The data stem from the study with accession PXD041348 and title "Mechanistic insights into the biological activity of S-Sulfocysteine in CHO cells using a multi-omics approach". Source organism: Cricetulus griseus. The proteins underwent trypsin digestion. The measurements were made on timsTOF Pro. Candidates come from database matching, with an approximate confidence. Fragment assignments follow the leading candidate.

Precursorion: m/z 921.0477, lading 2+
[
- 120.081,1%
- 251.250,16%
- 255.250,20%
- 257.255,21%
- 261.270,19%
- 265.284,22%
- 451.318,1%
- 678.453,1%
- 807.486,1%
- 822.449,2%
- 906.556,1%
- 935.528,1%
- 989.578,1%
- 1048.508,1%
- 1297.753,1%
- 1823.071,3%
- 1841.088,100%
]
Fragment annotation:
- y1, 451.318
- y4, 807.486
- y5, 906.556
- b5, 822.449
- b6, 935.528
- precursor, 1841.088
Call: (+304.21)-ITESSIVENLK(+304.21)
How sure: 0.90
Modified residues: a TMTpro tag on the N-terminus and a TMTpro tag on K11
Molecular formula: C69[13C]14H143N15[15N]4O26
Calculated mass: 1840.0803 Da
Precursor error: +0.3 ppm
Share of listed intensity explained: 50%
Bond coverage: 4 of 10
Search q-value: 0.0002